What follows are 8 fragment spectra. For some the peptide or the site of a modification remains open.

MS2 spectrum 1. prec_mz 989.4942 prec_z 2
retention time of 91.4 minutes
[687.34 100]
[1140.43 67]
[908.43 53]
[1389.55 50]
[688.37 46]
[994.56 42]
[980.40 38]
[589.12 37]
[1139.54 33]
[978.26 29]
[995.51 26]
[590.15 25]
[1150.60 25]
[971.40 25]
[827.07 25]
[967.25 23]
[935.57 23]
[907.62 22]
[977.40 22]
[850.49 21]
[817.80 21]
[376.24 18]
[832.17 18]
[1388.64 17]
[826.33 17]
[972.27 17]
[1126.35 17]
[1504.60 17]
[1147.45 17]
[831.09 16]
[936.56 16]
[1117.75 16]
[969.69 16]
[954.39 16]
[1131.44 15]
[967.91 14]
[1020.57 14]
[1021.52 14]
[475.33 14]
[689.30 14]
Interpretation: (tmt)-EDDLETC(cam)ASPALLTGR isolated at M+1 [unlikely, 25%]
Marked peaks: 589.12 is b3, 980.40 is parent-H2O++, 1388.64 is y13

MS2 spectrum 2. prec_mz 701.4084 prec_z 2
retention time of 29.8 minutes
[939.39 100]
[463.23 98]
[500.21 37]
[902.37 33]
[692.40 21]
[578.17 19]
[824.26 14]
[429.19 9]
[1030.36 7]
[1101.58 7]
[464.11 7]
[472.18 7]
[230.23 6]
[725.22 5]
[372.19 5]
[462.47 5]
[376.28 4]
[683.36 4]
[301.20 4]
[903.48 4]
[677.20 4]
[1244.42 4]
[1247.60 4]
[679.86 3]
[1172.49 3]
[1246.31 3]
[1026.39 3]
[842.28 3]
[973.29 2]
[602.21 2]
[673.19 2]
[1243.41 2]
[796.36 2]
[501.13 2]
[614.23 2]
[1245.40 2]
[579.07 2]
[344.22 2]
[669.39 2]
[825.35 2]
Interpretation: (tmt)-AAGAPQVN(deam)SK(tmt) [confident, 99%]
PTMs: a TMT 6/10/11-plex tag on the N-terminus, deamidation on N8 and a TMT 6/10/11-plex tag on K10
Calculated monoisotopic mass: 1400.8029 Da
Share of listed intensity explained: 89%
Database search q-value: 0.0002
Order not fixed by the main ion series: P5-Q6
Marked peaks: 301.20 is b1, 344.22 is a2, 372.19 is b2, 376.28 is y1, 429.19 is b3, 463.23 is y2, 464.11 is y2 iso1, 472.18 is a4, 500.21 is b4, 501.13 is b4 iso1, 578.17 is y3, 677.20 is y4, 692.40 is parent-H2O++, 725.22 is b6, 796.36 is a7, 824.26 is b7, 825.35 is b7 iso1, 902.37 is y6, 903.48 is y6 iso1, 939.39 is b8, 973.29 is y7, 1026.39 is b9, 1030.36 is y8, 1101.58 is y9

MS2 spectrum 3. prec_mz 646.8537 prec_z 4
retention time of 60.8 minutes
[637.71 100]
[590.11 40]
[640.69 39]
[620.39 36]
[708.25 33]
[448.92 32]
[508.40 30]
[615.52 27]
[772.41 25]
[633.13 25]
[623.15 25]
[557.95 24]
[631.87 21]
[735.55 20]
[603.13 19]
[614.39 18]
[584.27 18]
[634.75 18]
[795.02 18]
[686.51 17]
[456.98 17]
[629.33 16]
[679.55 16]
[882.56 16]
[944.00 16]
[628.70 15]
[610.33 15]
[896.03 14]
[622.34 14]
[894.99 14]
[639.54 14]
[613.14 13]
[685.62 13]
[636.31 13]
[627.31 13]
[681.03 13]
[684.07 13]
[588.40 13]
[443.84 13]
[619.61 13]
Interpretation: (tmt)-VQWPATQQGMLVERPC(cam)PK(tmt) isolated at M+1 [confident, 99%]
PTMs: a TMT 6/10/11-plex tag on the N-terminus, carbamidomethylation on C16 and a TMT 6/10/11-plex tag on K18
Calculated monoisotopic mass: 2582.3867 Da
Share of listed intensity explained: 12%
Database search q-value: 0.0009
Order not fixed by the main ion series: V1-Q7, G9-L11, E13-K18
Marked peaks: 508.40 is y6++, 708.25 is y10++, 735.55 is b11++, 772.41 is y11++

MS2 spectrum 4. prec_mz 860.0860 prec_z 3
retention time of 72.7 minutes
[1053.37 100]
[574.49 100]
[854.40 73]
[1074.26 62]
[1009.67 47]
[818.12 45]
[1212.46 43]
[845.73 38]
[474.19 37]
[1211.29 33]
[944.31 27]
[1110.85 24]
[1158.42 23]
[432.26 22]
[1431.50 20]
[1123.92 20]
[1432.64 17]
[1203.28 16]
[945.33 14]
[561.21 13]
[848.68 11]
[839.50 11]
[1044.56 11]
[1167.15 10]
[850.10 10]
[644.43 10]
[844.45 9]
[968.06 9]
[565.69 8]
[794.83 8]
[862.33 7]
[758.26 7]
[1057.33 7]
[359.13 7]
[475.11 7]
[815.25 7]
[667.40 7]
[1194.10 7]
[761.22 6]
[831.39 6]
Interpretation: (tmt)-EN(deam)GINGELTSADRETAEEVSAR [probable, 95%]
PTMs: a TMT 6/10/11-plex tag on the N-terminus and deamidation on N2
Calculated monoisotopic mass: 2577.2357 Da
Share of listed intensity explained: 80%
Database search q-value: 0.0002
Order not fixed by the main ion series: G3-I4, A11-D12, T15-E17, A21-R22
Marked peaks: 359.13 is b1, 432.26 is y4, 474.19 is b2, 475.11 is b2 iso1, 561.21 is y5, 574.49 is y10++, 644.43 is b4, 667.40 is y12++, 758.26 is b5, 794.83 is b13++, 815.25 is b6, 818.12 is y15++, 844.45 is y8-H2O, 850.10 is b14-H2O++, 854.40 is parent-H2O+++, 862.33 is y8, 944.31 is b7, 945.33 is b7 iso1, 968.06 is y18++, 1009.67 is b17++, 1053.37 is y20++, 1057.33 is b8, 1074.26 is b18++, 1110.85 is y21++, 1123.92 is b19++, 1158.42 is b9, 1167.15 is b20++, 1431.50 is b12, 1432.64 is b12 iso1

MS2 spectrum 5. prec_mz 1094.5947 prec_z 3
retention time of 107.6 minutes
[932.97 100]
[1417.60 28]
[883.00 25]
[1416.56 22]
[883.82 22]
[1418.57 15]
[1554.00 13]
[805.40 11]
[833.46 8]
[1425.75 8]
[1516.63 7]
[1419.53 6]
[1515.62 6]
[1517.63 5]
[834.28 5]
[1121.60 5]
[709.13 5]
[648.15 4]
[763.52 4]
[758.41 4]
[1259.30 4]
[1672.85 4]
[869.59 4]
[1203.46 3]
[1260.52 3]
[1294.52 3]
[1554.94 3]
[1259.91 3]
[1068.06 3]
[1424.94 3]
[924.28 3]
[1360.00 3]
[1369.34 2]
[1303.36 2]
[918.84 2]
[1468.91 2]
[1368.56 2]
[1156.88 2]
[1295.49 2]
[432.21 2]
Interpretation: (tmt)-EQHLLMTLVGEQGVVPTQDVLSMLSGIR isolated at M+2 [probable, 85%]
PTMs: a TMT 6/10/11-plex tag on the N-terminus
Calculated monoisotopic mass: 3278.7570 Da
Share of listed intensity explained: 53%
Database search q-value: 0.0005
Order not fixed by the main ion series: E1-V9, G10-Q12, G13-V14, P16-L21, S22-L24, S25-R28
Marked peaks: 432.21 is y4, 758.41 is y14++, 805.40 is b12++, 833.46 is b13++ or b5-NH3, 883.00 is b14++, 932.97 is b15++, 1259.30 is b21++, 1294.52 is b9, 1295.49 is b9 iso1, 1416.56 is y13, 1424.94 is b24++, 1515.62 is y14

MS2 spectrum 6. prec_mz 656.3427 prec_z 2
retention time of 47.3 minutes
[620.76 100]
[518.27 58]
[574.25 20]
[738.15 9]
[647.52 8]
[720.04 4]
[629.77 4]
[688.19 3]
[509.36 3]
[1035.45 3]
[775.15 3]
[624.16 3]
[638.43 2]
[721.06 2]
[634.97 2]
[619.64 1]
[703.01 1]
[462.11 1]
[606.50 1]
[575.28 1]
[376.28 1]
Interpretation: FEPYSNPTK(tmt) [confident, 99%]
PTMs: a TMT 6/10/11-plex tag on K9
Calculated monoisotopic mass: 1310.6710 Da
Share of listed intensity explained: 49%
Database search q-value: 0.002
Order not fixed by the main ion series: F1-E2, P3-Y4, P7-K9
Marked peaks: 518.27 is y7++, 574.25 is y3, 575.28 is y3 iso1, 624.16 is b5, 647.52 is parent-H2O++, 688.19 is y4, 720.04 is b6-H2O, 738.15 is b6, 775.15 is y5, 1035.45 is y7

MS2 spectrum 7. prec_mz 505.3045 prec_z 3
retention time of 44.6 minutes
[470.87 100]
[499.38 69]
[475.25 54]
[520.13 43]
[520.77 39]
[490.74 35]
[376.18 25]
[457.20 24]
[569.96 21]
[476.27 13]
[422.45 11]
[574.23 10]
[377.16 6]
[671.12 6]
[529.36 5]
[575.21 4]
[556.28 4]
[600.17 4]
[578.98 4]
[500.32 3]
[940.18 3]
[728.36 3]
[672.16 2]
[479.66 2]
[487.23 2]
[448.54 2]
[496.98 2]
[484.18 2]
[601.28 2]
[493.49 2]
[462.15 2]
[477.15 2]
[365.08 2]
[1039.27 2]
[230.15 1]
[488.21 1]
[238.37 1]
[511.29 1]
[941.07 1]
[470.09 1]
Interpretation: (tmt)-IQEAGT(-h2o)EVVK(tmt) [possible, 60%]; (tmt)-IQEAGTE(-h2o)VVK(tmt) [unlikely, 30%]
Same sequence; the site is what is uncertain.
Marked peaks for the first candidate: 376.18 is y1, 377.16 is y1 iso1, 422.45 is y6++, 448.54 is y7-H2O++, 457.20 is y2-H2O, 470.87 is b7++, 475.25 is y2, 476.27 is y2 iso1, 499.38 is parent-H2O+++, 520.13 is b8++, 556.28 is y3-H2O, 569.96 is b9++, 574.23 is y3, 575.21 is y3 iso1, 600.17 is b3, 601.28 is b3 iso1, 671.12 is b4, 672.16 is b4 iso1, 728.36 is b5, 940.18 is b7, 941.07 is b7 iso1

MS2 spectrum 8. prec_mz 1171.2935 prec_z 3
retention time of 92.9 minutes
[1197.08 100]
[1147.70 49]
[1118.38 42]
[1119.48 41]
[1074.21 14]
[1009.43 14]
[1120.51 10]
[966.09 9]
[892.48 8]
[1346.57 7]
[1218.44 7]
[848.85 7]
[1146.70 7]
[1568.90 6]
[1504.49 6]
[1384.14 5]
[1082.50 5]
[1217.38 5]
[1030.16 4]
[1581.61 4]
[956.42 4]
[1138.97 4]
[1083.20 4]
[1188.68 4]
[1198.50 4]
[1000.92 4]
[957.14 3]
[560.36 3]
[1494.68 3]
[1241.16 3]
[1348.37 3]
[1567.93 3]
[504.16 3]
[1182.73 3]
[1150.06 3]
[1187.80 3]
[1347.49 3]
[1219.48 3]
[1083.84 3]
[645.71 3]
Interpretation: (tmt)-K(tmt)NTLN(deam)PYYNESFSFEVPFEQIQK(tmt) isolated at M+1 [possible, 45%]; (tmt)-K(tmt)N(deam)TLNPYYNESFSFEVPFEQIQK(tmt) isolated at M+1 [possible, 40%]; (tmt)-K(tmt)NTLNPYYN(deam)ESFSFEVPFEQIQK(tmt) isolated at M+1 [unlikely, 5%]
Marked peaks for the first candidate: 504.16 is y2, 645.71 is b7++, 848.85 is b10++, 892.48 is b11++, 966.09 is b12++, 1009.43 is b13++, 1074.21 is b14-H2O++ or b14-NH3++, 1118.38 is y7, 1147.70 is b15++, 1197.08 is b16++, 1217.38 is y8, 1241.16 is y18++, 1346.57 is y9, 1347.49 is y9 iso1

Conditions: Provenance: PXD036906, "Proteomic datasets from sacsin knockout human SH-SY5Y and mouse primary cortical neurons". organism=Mus musculus. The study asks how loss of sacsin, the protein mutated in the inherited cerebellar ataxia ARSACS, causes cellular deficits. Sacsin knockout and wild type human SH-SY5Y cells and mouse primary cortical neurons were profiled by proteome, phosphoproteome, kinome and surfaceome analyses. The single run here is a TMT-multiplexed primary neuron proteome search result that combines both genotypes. Digestion protease: trypsin. The method of fragmentation was CID. The fragment scans are low resolution (about ±0.5 m/z).